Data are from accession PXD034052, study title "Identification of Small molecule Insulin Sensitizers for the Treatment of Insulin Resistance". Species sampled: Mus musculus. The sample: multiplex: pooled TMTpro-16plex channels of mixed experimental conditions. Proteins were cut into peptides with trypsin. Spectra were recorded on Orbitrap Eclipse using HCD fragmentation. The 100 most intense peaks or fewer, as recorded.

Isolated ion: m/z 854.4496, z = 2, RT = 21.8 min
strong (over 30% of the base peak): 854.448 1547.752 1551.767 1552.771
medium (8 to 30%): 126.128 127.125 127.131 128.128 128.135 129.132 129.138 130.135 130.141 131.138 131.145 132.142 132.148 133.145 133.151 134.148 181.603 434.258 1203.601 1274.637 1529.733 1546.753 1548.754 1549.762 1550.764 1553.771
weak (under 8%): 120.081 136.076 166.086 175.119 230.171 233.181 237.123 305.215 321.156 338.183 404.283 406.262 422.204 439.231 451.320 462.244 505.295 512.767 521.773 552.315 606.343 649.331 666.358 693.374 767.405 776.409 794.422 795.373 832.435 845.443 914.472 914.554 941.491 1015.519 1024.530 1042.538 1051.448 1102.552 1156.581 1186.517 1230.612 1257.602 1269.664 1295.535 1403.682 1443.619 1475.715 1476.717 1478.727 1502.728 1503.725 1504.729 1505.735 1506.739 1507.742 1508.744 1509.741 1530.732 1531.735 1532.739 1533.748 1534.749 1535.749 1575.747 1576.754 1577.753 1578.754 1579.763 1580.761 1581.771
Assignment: (tmtpro)-EATSTFTNITYR
Confidence: confident
Modifications: a TMTpro tag on the N-terminus
Theoretical neutral mass: 1706.8800 Da
Mass error: +2.7 ppm
Cleavages seen: 11 of 11
Measured neutral mass: 1706.885 Da
Order taken from the database: none
What each peak is: 175.119 = y1, 338.183 = y2, 439.231 = y3, 552.315 = y4, 666.358 = y5, 767.405 = y6, 914.472 = y7, 1015.519 = y8, 1102.552 = y9, 1203.601 = y10, 1274.637 = y11, 434.258 = b1, 505.295 = b2, 606.343 = b3, 693.374 = b4, 794.422 = b5, 941.491 = b6, 1042.538 = b7, 1156.581 = b8, 1269.664 = b9, 321.156 = y2-NH3, 422.204 = y3-NH3, 649.331 = y5-NH3, 1257.602 = y11-NH3, 776.409 = b5-H2O, 1024.530 = b7-H2O, 406.262 = a1, 845.443 = precursor-H2O^2+, 854.448 = precursor^2+, 120.081 = imm. F, 136.076 = imm. Y, 305.215 = cleaved tag, 126.128 = tag reporter, 127.125 = tag reporter, 127.131 = tag reporter, 128.128 = tag reporter, 128.135 = tag reporter, 129.132 = tag reporter, 129.138 = tag reporter, 130.135 = tag reporter, 130.141 = tag reporter, 131.138 = tag reporter, 131.145 = tag reporter, 132.142 = tag reporter, 132.148 = tag reporter, 133.145 = tag reporter, 133.151 = tag reporter, 134.148 = tag reporter